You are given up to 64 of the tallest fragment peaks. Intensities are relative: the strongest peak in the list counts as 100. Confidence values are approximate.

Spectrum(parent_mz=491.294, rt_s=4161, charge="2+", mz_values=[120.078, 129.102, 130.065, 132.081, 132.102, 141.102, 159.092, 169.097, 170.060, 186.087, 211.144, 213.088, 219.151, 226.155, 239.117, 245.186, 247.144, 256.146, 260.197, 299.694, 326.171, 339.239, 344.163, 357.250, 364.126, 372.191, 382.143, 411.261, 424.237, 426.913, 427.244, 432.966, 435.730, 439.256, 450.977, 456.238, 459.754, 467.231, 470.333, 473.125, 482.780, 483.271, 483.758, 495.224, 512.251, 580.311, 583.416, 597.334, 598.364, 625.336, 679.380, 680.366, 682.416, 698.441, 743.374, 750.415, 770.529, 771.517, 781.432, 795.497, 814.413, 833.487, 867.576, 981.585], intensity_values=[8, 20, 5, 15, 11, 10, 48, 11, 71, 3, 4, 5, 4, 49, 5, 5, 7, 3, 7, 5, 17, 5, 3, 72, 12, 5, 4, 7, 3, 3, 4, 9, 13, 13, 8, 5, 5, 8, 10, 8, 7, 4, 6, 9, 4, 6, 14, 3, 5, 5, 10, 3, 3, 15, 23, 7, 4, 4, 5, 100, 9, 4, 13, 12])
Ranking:
1) WPDLLPKL, 0.99
Intensity explained: 42%
Bond coverage: 7 of 7
Source protein: Transportin-1 (TNPO1, Q92973)
Organism: Homo sapiens
Precursor neutral mass: 980.573 Da
Order taken from the database: none
Peak annotations: y1 (132.102); imm(W) (159.092); a2 (256.146); y2 (260.197); int(PDL) (326.171); y3-H2O (339.239); y3 (357.250); int(PDLL) (439.256); y4 (470.333); precursor-NH3++ (482.780); b4 (512.251); y5 (583.416); b5 (625.336); y6 (698.441); y7 (795.497)

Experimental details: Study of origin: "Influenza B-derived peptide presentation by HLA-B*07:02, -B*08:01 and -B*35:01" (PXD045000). The sample was prepared from Homo sapiens. Sample conditions: strain: C1R.B*07:02; material: B-lymphoblastoid cells; genotype: transfected with HLA-B*07:02; treatment: uninfected; extract: HLA class I peptides immunopurified with W6/32 antibody; fraction: pool 8. The peptides went into the measurement without being digested by a protease. Instrument used: Q Exactive.